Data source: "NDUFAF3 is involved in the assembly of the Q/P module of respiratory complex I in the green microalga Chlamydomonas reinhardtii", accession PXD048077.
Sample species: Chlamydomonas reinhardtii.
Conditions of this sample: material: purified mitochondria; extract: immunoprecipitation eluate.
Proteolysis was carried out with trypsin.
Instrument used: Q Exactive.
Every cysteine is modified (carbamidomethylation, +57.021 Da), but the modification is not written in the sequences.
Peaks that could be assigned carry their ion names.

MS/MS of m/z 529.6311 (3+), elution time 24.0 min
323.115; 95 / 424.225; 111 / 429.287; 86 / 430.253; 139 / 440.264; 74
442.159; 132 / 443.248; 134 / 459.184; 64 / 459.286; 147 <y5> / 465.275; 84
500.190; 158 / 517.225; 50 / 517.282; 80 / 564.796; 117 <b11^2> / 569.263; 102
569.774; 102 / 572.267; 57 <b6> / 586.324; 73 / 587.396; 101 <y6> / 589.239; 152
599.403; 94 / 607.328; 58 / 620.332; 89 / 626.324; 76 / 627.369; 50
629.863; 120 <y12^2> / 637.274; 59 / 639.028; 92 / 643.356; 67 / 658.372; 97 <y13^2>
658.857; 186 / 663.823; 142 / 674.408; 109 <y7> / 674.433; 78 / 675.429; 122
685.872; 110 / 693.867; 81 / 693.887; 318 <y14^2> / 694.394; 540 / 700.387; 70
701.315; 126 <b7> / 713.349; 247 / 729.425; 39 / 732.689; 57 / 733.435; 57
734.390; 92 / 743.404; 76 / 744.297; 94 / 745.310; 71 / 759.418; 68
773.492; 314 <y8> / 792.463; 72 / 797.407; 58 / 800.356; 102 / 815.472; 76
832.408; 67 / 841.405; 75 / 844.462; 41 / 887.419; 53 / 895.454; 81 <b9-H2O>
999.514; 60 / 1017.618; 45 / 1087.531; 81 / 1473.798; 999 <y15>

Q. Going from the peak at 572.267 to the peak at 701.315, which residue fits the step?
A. A difference of 129.048 is observed; it matches glutamate (E), residue mass 129.043.

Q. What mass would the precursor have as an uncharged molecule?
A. 1585.871 Da, obtained as 3 × (m/z − 1.00728).

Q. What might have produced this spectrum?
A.
- LSAGDQELVSKAVAAK (prob. 99%)

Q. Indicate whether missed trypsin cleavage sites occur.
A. Total missed: 1 (after K11).

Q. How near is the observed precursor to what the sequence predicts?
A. m/z calculated: 529.6298. Resulting error: +2.5 ppm.

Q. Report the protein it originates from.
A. ATP syntase-associated protein ASA1 (Asa1, Q85KI7), residues 186 to 201; number of other genes with the same peptide: 1.